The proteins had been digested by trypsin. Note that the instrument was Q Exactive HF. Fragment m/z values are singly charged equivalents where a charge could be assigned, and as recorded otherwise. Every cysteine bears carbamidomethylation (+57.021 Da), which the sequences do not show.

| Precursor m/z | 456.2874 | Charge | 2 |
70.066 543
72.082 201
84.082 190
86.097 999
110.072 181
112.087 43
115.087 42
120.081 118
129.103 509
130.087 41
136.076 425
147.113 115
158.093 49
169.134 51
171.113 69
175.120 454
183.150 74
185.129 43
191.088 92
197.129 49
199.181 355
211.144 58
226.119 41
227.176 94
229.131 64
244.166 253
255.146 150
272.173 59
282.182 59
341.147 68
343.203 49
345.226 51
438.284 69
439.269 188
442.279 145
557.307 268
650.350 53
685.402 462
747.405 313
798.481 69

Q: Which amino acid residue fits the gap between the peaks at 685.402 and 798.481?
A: The two peaks differ by 113.079; this matches leucine or isoleucine (L/I), residue mass 113.084.

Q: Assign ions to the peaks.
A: 86.097 (imm(L/I)) | 70.066 (imm(P)) | 685.402 (y7) | 175.120 (y1) | 199.181 (a2) | 72.082 (imm(V)) | 442.279 (y4) | 227.176 (b2) | 183.150 (PL-CO internal) | 798.481 (y8) | 171.113 (LG internal) | 211.144 (PL internal) | 169.134 (VP-CO internal) | 345.226 (y3) | 197.129 (VP internal) | 158.093 (y1-NH3) | 343.203 (y7++) | 112.087 (imm(R-NH3))

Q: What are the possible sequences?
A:
1. LLGSVPLGR (0.95)

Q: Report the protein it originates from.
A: Pyridoxamine 5'-phosphate oxidase (SRIMR7_37045, A0ABY3ZBV6), residues 32 to 40.

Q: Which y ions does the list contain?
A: y1, y3, y4, y7 and y8.

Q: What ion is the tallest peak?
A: m/z 86.097 = imm(L/I); the immonium ion of leucine or isoleucine.

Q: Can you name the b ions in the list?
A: b2.